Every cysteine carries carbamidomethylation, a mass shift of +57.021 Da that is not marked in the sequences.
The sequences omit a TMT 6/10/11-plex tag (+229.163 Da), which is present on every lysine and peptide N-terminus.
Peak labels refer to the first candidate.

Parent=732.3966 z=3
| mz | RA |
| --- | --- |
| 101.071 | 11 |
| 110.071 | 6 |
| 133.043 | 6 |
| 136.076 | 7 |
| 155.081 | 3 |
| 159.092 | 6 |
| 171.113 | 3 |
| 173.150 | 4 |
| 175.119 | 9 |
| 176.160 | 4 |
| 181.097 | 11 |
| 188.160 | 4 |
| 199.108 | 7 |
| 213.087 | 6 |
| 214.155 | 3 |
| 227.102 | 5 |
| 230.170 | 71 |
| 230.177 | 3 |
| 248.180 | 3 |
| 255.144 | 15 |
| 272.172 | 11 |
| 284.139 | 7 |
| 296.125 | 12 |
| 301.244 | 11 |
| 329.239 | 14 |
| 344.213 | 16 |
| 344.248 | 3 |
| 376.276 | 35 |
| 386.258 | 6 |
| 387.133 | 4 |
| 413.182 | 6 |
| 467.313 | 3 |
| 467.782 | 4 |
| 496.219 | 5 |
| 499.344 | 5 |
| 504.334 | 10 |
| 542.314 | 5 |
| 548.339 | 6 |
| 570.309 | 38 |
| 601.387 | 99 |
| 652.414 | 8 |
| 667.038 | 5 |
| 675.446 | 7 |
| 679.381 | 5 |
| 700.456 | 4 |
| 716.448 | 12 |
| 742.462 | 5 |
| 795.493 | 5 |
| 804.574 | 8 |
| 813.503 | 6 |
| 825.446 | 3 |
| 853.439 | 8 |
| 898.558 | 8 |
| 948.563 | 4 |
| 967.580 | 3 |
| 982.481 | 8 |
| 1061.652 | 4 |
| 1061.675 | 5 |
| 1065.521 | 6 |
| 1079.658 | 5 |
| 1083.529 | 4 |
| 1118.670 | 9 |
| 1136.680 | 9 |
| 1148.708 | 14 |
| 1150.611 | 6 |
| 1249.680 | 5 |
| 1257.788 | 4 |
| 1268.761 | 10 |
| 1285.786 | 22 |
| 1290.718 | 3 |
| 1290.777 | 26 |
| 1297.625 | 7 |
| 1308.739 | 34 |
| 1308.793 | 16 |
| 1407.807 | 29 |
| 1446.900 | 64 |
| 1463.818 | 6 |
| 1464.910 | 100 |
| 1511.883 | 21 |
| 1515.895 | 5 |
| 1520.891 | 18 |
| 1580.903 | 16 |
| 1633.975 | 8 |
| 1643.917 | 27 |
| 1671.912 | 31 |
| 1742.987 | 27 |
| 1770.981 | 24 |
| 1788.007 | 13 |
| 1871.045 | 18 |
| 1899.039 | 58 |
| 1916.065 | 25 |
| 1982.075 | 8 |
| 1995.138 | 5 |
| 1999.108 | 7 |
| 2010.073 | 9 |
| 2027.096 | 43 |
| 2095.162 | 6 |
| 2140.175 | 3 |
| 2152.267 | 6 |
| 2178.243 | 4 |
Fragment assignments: 376.28 -> y1 +K, 504.33 -> y2 +Q, 601.39 -> y3 +P, 700.46 -> y4 +V, 898.56 -> y6 +PT, 344.21 -> b1 +N, 570.31 -> b3 +PE, 853.44 -> b5 +PW, 982.48 -> b6 +E, 1083.53 -> b7 +T, 1297.63 -> b9 +VD, 1065.52 -> b7-H2O, 542.31 -> a3, 825.45 -> a5, 101.07 -> imm. Q, 159.09 -> imm. W, 230.17 -> intact tag
Assignment: NPEPWETVDPTVPQK
Estimated confidence: almost certain, 99%
Chemical formula: C94[13C]8H157N21[15N]2O30
Monoisotopic mass: 2194.1676 Da
Precursor mass error: +0.2 ppm
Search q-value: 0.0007
Protein match: Normal mucosa of esophagus-specific gene 1 protein (NMES1, Q9C002)
Residues: 47-61
Species: Homo sapiens

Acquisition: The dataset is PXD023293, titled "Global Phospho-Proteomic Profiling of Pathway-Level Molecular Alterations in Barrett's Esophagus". The specimen is from Homo sapiens. Conditions of this sample: material: esophageal biopsy; multiplexed: Barrett's esophagus, paired adjacent normal and non-Barrett's control biopsies. Proteolytic enzyme: trypsin. MS/MS acquired on Q Exactive HF-X. These are deconvoluted peaks, so an ion of higher charge, the precursor included, can appear at its 1+ m/z.